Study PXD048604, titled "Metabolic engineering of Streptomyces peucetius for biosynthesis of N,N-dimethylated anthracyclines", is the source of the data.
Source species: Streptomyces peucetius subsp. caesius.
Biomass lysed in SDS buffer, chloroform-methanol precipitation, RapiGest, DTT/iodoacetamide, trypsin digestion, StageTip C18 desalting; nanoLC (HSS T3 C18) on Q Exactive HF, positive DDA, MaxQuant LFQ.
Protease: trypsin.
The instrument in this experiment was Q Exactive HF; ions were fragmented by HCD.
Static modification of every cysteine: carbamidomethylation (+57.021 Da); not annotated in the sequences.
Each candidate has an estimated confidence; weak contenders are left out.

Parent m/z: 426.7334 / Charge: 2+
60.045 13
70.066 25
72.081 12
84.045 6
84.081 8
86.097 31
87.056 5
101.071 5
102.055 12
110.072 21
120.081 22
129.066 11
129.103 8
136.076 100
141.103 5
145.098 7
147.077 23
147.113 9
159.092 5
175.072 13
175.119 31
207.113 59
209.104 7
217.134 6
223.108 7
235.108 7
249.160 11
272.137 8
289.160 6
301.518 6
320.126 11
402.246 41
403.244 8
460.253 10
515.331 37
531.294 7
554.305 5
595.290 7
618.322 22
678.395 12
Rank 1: SSYLINR
ID confidence: 0.99
Modifications: none; Elemental formula: C37H61N11O12; Precursor mass error: +2.5 ppm; Share of listed intensity explained: 51%; Bonds covered: 5 of 6; Neutral mass: 851.452 Da; Order not fixed by the main ion series: none
Fragment annotation:
mz,ion
136.076,immonium Y
402.246,y3
515.331,y4
86.097,immonium L/I
175.119,y1
147.077,a2
175.072,b2
60.045,a1
678.395,y5
320.126,b3-H2O
272.137,y2-NH3
289.160,y2
87.056,immonium N